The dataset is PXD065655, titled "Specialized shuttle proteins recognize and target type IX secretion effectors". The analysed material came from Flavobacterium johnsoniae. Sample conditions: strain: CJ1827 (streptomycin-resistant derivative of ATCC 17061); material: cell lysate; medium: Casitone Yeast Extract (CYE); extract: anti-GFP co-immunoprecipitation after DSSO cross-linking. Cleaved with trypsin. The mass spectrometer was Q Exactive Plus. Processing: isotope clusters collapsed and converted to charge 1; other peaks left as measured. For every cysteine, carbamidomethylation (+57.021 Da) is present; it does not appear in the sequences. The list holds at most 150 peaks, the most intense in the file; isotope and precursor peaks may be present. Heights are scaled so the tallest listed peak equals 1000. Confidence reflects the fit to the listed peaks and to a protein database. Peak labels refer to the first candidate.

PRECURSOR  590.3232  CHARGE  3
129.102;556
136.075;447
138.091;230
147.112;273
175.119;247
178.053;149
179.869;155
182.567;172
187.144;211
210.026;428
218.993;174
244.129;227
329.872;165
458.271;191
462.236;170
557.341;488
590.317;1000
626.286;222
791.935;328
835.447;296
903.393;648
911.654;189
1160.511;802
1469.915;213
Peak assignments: y1+ at 175.119, b3+ at 244.129, y4+ at 458.271, y5+ at 557.341, y15++ at 791.935, y16++ at 835.447
Matches:
- VSGALEEGKNQVVVSPR - very likely, 90%
PTMs: none; Formula: C75H129N23O26; Theoretical neutral mass: 1767.9479 Da; Share of listed intensity explained: 22%; Protein match: Outer membrane receptor proteins, mostly Fe transport (SAMN05444388_10399, A0A1M5KK44); Position in protein: 533-549; Taxon: Flavobacterium johnsoniae; Order not fixed by the main ion series: A4-V12, V14-P16